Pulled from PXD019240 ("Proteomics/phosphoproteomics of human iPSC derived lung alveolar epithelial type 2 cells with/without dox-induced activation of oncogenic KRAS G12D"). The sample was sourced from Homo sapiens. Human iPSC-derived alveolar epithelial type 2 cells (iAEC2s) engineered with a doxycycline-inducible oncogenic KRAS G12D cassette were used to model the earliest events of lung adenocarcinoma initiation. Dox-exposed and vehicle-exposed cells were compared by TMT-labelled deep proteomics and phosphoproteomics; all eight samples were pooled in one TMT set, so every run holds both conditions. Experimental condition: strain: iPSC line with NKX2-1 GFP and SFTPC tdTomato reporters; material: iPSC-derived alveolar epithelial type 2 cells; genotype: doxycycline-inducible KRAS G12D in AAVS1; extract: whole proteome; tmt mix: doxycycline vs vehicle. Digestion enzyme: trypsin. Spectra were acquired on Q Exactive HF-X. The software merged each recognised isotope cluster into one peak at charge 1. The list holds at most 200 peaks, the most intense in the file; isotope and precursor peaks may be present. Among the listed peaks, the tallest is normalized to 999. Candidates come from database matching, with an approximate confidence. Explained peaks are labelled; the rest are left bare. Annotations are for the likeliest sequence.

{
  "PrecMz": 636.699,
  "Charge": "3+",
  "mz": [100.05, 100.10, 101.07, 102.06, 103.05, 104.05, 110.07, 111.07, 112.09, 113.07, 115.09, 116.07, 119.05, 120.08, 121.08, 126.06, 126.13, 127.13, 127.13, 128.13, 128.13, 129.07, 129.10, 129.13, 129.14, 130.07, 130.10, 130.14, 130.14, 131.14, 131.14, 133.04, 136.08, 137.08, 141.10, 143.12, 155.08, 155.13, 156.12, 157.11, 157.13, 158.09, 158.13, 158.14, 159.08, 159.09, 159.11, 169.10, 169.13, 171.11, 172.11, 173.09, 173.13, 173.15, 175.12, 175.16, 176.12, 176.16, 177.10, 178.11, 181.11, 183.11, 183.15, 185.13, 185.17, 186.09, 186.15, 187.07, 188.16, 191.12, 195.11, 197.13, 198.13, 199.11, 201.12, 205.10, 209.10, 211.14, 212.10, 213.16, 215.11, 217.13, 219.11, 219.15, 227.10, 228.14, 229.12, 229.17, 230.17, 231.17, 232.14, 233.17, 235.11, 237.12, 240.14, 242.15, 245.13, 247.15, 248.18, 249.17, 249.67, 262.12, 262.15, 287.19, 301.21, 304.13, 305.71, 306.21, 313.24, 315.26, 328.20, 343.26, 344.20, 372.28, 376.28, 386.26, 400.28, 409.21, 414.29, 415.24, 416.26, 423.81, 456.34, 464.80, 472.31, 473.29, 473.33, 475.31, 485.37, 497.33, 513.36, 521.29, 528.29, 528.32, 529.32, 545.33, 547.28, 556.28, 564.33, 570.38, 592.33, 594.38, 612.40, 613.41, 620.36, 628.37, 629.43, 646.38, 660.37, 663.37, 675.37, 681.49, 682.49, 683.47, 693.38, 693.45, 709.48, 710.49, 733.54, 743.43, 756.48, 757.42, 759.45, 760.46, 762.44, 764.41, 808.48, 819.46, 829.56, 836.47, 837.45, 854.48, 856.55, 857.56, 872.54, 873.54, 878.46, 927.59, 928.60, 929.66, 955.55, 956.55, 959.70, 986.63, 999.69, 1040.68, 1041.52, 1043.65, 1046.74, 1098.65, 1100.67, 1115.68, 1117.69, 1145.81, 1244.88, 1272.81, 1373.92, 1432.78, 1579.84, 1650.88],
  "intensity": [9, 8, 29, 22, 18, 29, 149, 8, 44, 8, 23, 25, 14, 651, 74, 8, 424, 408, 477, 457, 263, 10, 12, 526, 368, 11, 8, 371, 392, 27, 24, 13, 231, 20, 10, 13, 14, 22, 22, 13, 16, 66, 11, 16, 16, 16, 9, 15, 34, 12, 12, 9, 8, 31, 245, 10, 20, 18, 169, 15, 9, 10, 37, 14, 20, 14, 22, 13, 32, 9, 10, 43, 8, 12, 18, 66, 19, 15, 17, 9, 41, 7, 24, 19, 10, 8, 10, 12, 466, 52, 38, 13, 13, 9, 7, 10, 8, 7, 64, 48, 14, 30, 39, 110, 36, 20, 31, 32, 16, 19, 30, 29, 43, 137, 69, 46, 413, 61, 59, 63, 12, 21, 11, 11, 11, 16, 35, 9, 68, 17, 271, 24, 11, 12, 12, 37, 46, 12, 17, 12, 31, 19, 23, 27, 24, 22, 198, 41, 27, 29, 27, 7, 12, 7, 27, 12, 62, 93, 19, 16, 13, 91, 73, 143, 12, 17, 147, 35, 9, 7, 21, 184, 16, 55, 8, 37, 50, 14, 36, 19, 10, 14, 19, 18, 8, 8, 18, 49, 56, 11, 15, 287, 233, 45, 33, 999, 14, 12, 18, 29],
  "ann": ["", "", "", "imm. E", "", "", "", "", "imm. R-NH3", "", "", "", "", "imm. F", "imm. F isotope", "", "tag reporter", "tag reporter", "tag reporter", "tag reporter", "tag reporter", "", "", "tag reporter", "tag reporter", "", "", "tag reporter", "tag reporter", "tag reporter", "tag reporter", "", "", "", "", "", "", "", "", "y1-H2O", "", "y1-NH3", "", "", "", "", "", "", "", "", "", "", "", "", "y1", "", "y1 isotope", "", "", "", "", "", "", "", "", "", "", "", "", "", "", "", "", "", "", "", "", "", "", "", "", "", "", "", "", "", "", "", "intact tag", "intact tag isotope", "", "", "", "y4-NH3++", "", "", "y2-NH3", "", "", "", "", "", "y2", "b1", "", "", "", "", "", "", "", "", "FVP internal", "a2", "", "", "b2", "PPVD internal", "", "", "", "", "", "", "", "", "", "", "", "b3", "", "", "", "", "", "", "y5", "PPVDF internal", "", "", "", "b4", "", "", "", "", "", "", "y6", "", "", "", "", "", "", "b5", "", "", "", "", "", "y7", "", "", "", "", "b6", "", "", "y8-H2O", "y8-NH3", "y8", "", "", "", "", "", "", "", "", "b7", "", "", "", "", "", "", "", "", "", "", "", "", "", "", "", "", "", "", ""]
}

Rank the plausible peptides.
(tmt)-GLPPVDFVPPIGVESR [99%]

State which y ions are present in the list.
y1, y2, y5, y6, y7 and y8.